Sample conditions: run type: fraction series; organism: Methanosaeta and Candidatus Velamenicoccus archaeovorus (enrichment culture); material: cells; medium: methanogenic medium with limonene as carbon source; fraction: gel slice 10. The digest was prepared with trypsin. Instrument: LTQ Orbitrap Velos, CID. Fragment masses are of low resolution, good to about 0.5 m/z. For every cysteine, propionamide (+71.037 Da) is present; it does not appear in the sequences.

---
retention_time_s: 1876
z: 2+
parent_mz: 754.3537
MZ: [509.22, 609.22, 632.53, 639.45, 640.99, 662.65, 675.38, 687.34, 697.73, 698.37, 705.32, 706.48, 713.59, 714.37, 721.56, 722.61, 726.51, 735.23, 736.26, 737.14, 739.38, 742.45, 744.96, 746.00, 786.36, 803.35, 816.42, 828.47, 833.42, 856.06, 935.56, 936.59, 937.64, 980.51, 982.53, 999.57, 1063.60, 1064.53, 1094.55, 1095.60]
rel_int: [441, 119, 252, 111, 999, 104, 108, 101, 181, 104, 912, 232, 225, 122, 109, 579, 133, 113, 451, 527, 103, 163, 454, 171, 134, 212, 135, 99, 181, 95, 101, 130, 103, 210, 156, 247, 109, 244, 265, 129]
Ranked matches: {"INWNM[Oxidation]QPVSM[Oxidation]QK": "99%"}
Modifications: oxidation on M5 and oxidation on M10
Molecular formula: C64H102N18O20S2
Theoretical neutral mass: 1506.6959 Da
Intensity explained: 53%
Bonds covered: 6 of 11
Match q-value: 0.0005
Observed mass: 1506.693 Da
Assignments:
509.22 y4
640.99 y10++
675.38 b5
687.34 y6-H2O
705.32 y6
706.48 y6 13C
744.96 parent-H2O++
786.36 b6-NH3
803.35 b6
816.42 y7-NH3
833.42 y7
980.51 y8
982.53 b8-NH3
999.57 b8
1094.55 y9
1095.60 y9 13C